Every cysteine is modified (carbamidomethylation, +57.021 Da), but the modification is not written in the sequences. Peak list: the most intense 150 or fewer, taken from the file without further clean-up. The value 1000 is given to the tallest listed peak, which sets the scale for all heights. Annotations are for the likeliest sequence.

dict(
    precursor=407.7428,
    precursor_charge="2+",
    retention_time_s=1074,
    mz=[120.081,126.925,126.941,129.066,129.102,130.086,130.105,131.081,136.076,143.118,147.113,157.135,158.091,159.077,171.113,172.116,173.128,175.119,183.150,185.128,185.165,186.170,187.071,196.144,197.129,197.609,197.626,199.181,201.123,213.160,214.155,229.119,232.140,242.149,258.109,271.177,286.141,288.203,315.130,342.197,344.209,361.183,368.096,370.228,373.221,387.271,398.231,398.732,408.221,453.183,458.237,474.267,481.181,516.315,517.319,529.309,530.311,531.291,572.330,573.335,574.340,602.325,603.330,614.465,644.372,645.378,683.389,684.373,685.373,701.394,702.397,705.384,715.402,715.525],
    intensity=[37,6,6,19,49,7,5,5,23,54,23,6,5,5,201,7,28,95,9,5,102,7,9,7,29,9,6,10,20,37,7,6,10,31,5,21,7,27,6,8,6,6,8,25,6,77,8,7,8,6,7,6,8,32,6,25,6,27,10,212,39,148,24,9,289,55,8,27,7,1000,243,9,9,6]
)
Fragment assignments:
mz,ion
175.119,y1 +R
288.203,y2 +I
387.271,y3 +V
516.315,y4 +E
573.335,y5 +G
644.372,y6 +A
701.394,y7 +G
171.113,b2 +IG
242.149,b3 +A
158.091,y1-NH3
271.177,y2-NH3
683.389,y7-H2O
684.373,y7-NH3
342.197,y7-H2O^2
143.118,a2
214.155,a3
129.066,int(GA)
159.077,int(GE-CO)
185.165,int(VI-CO)
187.071,int(GE)
201.123,int(EV-CO)
213.160,int(VI)
229.119,int(EV)
258.109,int(AGE)
286.141,int(GEV)
315.130,int(GAGE)
172.116,b2 iso1
186.170,int(VI-CO) iso1
517.319,y4 iso1
574.340,y5 iso1
645.378,y6 iso1
685.373,y7-NH3 iso1
702.397,y7 iso1
Plausible peptides:
1) IGAGEVIR | firm
Mass error: +0.2 ppm; Intensity explained: 80%; Bond coverage: 7 of 7; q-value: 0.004; Measured neutral mass: 813.471 Da; Order taken from the database: none

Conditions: The protein sample was treated with trypsin for digestion. The technique used to fragment the peptides was HCD.